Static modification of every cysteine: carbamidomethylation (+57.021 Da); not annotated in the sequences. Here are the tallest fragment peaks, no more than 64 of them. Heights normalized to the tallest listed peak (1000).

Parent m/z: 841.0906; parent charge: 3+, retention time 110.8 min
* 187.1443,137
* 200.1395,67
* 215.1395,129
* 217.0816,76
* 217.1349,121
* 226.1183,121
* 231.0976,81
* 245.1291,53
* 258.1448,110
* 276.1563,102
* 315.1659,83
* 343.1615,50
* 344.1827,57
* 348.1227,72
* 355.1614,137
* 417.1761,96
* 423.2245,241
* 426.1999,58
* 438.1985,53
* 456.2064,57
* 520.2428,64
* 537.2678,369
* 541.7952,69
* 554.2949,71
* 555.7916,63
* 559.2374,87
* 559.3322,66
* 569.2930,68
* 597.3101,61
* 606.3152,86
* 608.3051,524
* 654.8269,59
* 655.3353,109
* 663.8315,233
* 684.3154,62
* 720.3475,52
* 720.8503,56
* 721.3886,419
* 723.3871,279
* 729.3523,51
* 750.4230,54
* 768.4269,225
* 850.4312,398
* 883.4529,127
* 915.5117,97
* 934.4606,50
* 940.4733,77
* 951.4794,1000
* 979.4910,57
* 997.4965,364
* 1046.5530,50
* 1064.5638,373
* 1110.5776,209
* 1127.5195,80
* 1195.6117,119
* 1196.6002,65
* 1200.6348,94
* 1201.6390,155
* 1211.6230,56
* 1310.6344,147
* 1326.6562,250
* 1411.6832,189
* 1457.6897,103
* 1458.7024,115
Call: KAPQETLN(deam)GGITDMLTELANFEK
Posterior probability: 99%
Calculated mass: 2520.2418 Da | Error: +3.2 ppm | Protein: DNA polymerase beta (POLB, P06746) | Protein positions: 5-27 | Measured neutral mass: 2520.250 Da | Order taken from the database: K1-A2, P3-E5, E22-K23
Annotation: 187.1443 internal-TL-CO; 200.1395 b2; 215.1395 internal-TL; 217.0816 internal-TD; 226.1183 internal-PQ; 231.0976 internal-ET; 258.1448 y2-H2O; 276.1563 y2; 343.1615 internal-LN(deam)GG; 344.1827 internal-ETL; 348.1227 internal-TDM; 355.1614 internal-PQE; 423.2245 y3; 426.1999 internal-APQE; 456.2064 internal-PQET; 520.2428 y4-NH3; 537.2678 y4; 554.2949 b5; 555.7916 b11(2+); 569.2930 internal-PQETL; 597.3101 b12-H2O(2+); 606.3152 b12(2+); 608.3051 y5; 654.8269 b13-H2O(2+); 655.3353 b6; 663.8315 b13(2+); 720.3475 b14-H2O(2+); 720.8503 b14-H2O(2+) M+1; 721.3886 y6; 729.3523 b14(2+); 750.4230 b7-H2O; 768.4269 b7; 850.4312 y7; 883.4529 b8; 934.4606 y8-NH3; 940.4733 b9; 951.4794 y8; 979.4910 b10-H2O; 997.4965 b10; 1046.5530 y9-H2O; 1064.5638 y9; 1110.5776 b11; 1195.6117 y10; 1211.6230 b12; 1310.6344 y11; 1326.6562 b13; 1411.6832 y12; 1457.6897 b14; 1458.7024 b14 M+1

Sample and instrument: The biological source of the sample is Homo sapiens. Sample conditions: treatment: SP1 motif DNA; method: label-free; digestion: trypsin and LysC. For digestion, trypsin was used. Precursors were fragmented using HCD.